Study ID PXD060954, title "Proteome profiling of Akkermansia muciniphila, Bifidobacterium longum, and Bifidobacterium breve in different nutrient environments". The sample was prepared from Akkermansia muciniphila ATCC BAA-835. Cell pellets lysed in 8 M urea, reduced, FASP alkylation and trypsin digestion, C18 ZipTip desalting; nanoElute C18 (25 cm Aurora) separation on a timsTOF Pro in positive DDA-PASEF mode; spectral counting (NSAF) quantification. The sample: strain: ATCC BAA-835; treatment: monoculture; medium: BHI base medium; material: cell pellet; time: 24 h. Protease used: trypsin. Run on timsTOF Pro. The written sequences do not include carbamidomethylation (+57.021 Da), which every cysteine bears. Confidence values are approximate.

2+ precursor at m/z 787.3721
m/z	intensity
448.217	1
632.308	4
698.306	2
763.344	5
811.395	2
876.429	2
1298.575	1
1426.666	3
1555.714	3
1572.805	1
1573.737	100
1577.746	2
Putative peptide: FKGDSYIMGSAANGR - 0.90
Modified residues: none; Monoisotopic mass: 1572.7355 Da; Precursor error: -3.7 ppm; Share of listed intensity explained: 95%; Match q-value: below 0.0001; Species: Akkermansia muciniphila; Neutral mass: 1572.730 Da
Peak identities: 448.217 b4, 632.308 y7, 698.306 b6, 763.344 y8, 811.395 b7, 876.429 y9, 1298.575 y13, 1426.666 y14, 1573.737 parent